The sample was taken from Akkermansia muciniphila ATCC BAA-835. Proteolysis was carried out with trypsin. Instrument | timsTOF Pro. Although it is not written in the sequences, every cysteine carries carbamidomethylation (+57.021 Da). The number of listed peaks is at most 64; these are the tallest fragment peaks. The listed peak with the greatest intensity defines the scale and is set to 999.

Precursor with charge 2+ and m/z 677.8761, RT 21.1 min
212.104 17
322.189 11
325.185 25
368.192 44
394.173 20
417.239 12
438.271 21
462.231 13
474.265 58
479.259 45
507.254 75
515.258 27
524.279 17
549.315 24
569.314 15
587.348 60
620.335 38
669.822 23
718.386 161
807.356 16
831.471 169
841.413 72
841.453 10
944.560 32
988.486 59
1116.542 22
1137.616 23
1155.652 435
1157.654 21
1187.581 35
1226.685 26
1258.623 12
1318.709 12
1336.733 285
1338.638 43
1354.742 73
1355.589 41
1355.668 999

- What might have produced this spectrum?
  #1 QAPNIIMIGEIR - 0.99

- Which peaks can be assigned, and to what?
  int(PNI): 325.185
b4-NH3: 394.173
y3: 417.239
int(PNII): 438.271
y4: 474.265
b5-NH3: 507.254
b5: 524.279
y5: 587.348
b6-NH3: 620.335
y6: 718.386
y7: 831.471
y8: 944.560
y10: 1155.652
y11: 1226.685
parent: 1354.742